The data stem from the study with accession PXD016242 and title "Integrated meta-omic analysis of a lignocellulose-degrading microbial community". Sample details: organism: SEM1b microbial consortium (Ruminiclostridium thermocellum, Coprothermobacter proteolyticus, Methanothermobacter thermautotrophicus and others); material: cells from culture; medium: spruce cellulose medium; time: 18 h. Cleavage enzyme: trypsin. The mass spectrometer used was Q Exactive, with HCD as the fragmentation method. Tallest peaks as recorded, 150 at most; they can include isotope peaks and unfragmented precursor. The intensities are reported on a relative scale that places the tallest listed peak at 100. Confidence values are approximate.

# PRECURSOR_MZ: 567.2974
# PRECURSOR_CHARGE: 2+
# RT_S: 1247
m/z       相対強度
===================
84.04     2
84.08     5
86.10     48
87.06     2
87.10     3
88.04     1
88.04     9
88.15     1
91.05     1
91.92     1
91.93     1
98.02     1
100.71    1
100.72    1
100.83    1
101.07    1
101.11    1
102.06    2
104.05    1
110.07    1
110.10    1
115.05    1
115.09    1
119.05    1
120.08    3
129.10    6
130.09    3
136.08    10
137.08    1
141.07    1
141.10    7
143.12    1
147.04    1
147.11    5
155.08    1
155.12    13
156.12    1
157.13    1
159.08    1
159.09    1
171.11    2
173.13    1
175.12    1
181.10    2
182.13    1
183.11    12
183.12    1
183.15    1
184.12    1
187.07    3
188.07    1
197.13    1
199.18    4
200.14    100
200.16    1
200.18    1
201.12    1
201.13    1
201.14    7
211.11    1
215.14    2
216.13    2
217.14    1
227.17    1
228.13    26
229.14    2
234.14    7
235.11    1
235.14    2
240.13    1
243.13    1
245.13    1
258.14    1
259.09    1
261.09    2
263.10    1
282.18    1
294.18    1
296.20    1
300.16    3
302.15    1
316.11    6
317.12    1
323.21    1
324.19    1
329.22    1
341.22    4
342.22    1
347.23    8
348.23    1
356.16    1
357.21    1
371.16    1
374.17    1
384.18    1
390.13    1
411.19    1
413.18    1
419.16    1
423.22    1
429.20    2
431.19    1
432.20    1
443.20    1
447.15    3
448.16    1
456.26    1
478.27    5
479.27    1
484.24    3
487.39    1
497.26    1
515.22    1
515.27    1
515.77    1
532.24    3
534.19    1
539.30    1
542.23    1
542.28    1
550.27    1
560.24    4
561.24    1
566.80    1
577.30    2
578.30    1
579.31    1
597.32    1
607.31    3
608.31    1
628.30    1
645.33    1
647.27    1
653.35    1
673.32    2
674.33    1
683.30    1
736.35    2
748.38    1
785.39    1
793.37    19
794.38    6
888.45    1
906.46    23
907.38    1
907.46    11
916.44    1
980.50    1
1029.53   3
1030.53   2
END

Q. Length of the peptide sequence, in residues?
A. 10 residues.

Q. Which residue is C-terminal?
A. Lysine, i.e. K.

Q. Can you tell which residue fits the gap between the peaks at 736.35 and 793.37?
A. The spacing comes out at 57.02. That corresponds to glycine (G), residue mass 57.02.

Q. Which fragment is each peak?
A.
147.11 y1
234.14 y2
347.23 y3
478.27 y4
607.31 y5
736.35 y6
793.37 y7
906.46 y8
228.13 b2
341.22 b3
129.10 y1-H2O
130.09 y1-NH3
216.13 y2-H2O
329.22 y3-H2O
888.45 y8-H2O
211.11 b2-NH3
323.21 b3-H2O
324.19 b3-NH3
87.06 a1
200.14 a2
143.12 LG-CO internal
159.08 GE-CO internal
171.11 LG internal
173.13 LS-CO internal
183.11 LS-H2O internal
187.07 GE internal
199.18 IL-CO internal
201.12 LS internal
217.14 ML-CO internal
227.17 IL internal
245.13 ML internal
259.09 EE internal
261.09 EM internal
300.16 LGE internal
316.11 GEE internal
356.16 EML-H2O internal
374.17 EML internal
390.13 EEM internal
429.20 LGEE internal
447.15 GEEM internal
84.04 Imm-E-H2O
84.08 Imm-K-NH3
86.10 Imm-L/I
101.11 Imm-K
102.06 Imm-E
104.05 Imm-M
87.10 Imm-L/I iso1
184.12 LS-H2O internal iso1
188.07 GE internal iso1
200.18 IL-CO internal iso1
229.14 b2 iso1
317.12 GEE internal iso1
342.22 b3 iso1
348.23 y3 iso1
448.16 GEEM internal iso1
479.27 y4 iso1
608.31 y5 iso1
794.38 y7 iso1
907.46 y8 iso1

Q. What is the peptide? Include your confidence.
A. NILGEEMLSK - confident, 99%

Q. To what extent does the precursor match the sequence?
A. Calc. m/z 567.2972, error +0.4 ppm.

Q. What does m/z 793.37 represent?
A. m/z 793.37 is identified as y7, representing the last 7 residues (GEEMLSK), charge 1+.

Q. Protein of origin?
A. Glutamine synthetase (Cthe_0202, A3DBW4, Acetivibrio thermocellus), residues 401 to 410.